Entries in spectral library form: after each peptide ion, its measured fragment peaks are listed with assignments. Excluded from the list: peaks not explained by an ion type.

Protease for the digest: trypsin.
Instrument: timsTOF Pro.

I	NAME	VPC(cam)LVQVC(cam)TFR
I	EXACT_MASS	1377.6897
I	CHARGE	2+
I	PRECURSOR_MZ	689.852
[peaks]
258.087|108 [PC(cam) internal]
274.119|95 [C(cam)L internal]
357.156|65 [b(3)]
371.172|65 [PC(cam)L internal]
470.242|214 [b(4)]
583.264|468 [y(4)]
631.301|115 [y(10)-18^2]
640.313|817 [y(10)^2]
681.332|287 [prec-17^2]
697.362|62 [b(6)]
810.387|585 [y(6)]
909.459|590 [y(7)]
1005.505|68 [y(8)-17]
1022.537|381 [y(8)]
1182.569|349 [y(9)]
1262.599|146 [y(10)-17]
1279.626|89 [y(10)]
1378.681|999 [prec]
Match confidence: 99%

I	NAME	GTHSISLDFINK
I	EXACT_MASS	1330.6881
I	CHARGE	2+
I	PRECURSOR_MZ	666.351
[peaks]
244.127|236 [y(2)-17]
261.150|290 [y(2)]
278.126|323 [b(3)-18]
296.128|338 [b(3)]
316.148|219 [SLD internal]
355.169|161 [a(4)]
383.163|790 [b(4)]
478.235|566 [b(5)-18]
521.306|228 [y(4)]
587.315|559 [y(10)^2]
587.817|705 [y(10)^2 M+1]
618.312|157 [y(5)-18]
678.349|172 [b(7)-18]
696.363|190 [b(7)]
811.388|999 [b(8)]
836.452|754 [y(7)]
940.456|195 [b(9)-18]
949.538|201 [y(8)]
958.456|188 [b(9)]
1036.559|382 [y(9)]
1037.563|427 [y(9) M+1]
1071.536|210 [b(10)]
Match confidence: 99%

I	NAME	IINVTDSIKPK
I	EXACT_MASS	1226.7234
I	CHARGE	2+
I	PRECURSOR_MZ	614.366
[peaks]
199.177|31 [a(2)]
244.163|35 [y(2)]
304.111|34 [TDS internal]
341.214|167 [b(3)]
372.258|138 [y(3)]
430.191|37 [NVTD internal]
435.257|23 [y(8)-18^2]
440.288|35 [b(4)]
554.362|21 [y(5)-18]
572.374|254 [y(5)]
656.365|33 [b(6)]
687.401|119 [y(6)]
725.382|62 [b(7)-18]
770.438|39 [y(7)-18]
788.448|684 [y(7)]
838.460|50 [b(8)-18]
887.517|290 [y(8)]
984.530|106 [y(9)-17]
984.562|25 [b(9)]
1001.560|999 [y(9)]
1114.642|81 [y(10)]
Match confidence: 99%

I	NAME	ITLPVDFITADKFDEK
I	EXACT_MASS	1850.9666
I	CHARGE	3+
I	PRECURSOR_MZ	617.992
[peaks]
276.154|202 [y(2)]
425.239|172 [LPVD internal]
426.706|131 [y(7)^2]
459.222|624 [PVDF internal]
477.229|157 [y(8)^2]
538.254|405 [y(4)]
572.305|354 [PVDFI internal]
607.303|144 [y(10)^2]
714.355|127 [y(12)^2]
754.371|117 [y(13)-17^2]
764.342|144 [y(6)-17]
781.369|344 [y(6)]
810.416|144 [y(14)-18^2]
852.403|412 [y(7)]
953.448|999 [y(8)]
1066.541|904 [y(9)]
1213.594|276 [y(10)]
1310.615|204 [y(11)-18]
1524.753|564 [y(13)]
Match confidence: 99%

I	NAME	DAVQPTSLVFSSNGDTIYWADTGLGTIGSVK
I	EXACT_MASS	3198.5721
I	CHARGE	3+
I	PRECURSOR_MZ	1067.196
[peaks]
286.138|209 [b(3)]
322.153|161 [YW-28 internal]
350.148|116 [YW internal]
390.234|586 [y(4)]
414.197|579 [b(4)]
503.316|182 [y(5)]
536.211|125 [YWAD internal]
612.300|261 [b(6)]
643.835|115 [y(13)-18^2]
645.354|229 [PTSLVF internal]
652.842|119 [y(13)^2]
661.385|957 [y(7)]
774.468|187 [y(8)]
794.408|150 [b(8)-18]
831.491|980 [y(9)]
911.480|583 [b(9)]
932.542|482 [y(10)]
1047.560|838 [y(11)]
1058.557|225 [b(10)]
1118.596|999 [y(12)]
1304.680|239 [y(13)]
1457.719|128 [y(28)^2]
1467.745|689 [y(14)]
1714.814|582 [b(17)-18]
1895.898|367 [b(18)]
2272.082|203 [y(22)-17]
2289.097|412 [y(22)]
2369.102|145 [b(22)]
2388.157|388 [y(23)]
2786.390|314 [y(27)]
Match confidence: 99%